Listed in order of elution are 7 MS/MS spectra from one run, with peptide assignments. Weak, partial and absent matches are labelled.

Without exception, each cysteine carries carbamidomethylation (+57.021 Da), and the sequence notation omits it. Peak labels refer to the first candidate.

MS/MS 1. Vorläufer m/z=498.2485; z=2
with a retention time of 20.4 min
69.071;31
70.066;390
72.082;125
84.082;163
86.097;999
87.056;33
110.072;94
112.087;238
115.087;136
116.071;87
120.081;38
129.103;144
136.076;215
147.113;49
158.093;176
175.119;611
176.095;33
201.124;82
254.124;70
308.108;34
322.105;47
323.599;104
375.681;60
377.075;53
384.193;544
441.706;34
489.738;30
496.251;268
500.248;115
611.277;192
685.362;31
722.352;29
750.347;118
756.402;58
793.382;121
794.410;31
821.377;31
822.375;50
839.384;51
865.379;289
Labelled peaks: 175.12 = y1 | 496.25 = y4 | 611.28 = y5 | 384.19 = y6^2+ | 441.71 = y7^2+ | 500.25 = b4 | 750.35 = b6 | 375.68 = b6^2+ | 821.38 = b7 | 158.09 = y1-17 | 865.38 = y7-17 | 201.12 = a2 | 722.35 = a6 | 793.38 = a7 | 489.74 = p-17^2+ | 86.10 = immonium L/I | 112.09 = immonium R-17 | 136.08 = immonium Y
Top candidate: IDRDYSAR (95%)

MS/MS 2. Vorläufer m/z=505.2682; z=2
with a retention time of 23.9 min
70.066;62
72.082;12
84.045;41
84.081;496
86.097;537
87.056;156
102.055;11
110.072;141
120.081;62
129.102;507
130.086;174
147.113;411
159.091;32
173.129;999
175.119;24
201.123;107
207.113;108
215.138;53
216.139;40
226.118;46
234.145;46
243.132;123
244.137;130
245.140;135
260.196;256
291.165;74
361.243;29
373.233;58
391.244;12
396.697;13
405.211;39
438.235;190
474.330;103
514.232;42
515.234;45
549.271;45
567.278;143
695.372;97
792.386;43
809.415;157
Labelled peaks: -
Top candidate: no reliable match

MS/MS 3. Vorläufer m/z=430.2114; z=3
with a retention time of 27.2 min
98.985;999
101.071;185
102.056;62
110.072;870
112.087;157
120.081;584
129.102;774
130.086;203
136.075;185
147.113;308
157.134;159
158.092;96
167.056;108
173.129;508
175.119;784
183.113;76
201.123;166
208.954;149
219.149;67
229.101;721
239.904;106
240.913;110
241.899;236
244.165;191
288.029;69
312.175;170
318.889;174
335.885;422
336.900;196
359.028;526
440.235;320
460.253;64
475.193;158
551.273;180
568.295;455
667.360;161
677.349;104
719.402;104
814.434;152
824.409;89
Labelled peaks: -
Top candidate: unassigned

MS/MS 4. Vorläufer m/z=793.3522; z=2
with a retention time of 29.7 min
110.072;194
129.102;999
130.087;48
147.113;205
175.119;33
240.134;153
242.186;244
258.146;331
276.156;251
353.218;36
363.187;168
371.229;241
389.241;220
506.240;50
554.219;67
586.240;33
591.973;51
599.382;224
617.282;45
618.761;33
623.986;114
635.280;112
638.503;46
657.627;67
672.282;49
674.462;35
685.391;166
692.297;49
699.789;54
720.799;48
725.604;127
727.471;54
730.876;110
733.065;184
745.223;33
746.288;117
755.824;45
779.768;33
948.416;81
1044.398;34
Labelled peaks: -
Top candidate: unknown

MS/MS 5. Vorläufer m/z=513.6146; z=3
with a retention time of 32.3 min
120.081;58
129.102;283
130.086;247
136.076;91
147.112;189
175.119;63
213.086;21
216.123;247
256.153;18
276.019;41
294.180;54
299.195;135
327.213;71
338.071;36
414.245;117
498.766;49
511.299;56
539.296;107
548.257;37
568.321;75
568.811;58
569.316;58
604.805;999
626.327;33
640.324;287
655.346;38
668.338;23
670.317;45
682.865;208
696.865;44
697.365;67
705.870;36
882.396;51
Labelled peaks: -
Top candidate: unidentified

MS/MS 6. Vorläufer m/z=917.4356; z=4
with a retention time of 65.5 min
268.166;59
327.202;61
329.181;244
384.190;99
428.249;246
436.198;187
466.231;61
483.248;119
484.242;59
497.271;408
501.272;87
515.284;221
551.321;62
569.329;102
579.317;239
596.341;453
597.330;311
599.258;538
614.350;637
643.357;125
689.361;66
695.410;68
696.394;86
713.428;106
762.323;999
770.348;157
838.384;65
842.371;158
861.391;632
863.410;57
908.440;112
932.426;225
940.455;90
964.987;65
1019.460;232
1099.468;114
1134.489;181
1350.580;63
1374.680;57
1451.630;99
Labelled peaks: -
Top candidate: no reliable match

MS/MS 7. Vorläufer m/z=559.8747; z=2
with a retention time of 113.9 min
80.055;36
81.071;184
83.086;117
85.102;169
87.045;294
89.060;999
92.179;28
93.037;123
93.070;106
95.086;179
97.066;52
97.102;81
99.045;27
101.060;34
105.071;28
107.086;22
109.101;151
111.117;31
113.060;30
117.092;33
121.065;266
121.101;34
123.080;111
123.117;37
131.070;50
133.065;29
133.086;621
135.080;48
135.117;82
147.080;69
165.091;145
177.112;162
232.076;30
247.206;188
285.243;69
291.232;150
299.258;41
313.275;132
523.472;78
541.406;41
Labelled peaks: -
Top candidate: none found

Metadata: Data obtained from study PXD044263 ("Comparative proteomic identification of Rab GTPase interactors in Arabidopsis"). The sample was obtained from Arabidopsis thaliana. Enzymatic digestion was performed using trypsin. Spectrometer: Q Exactive.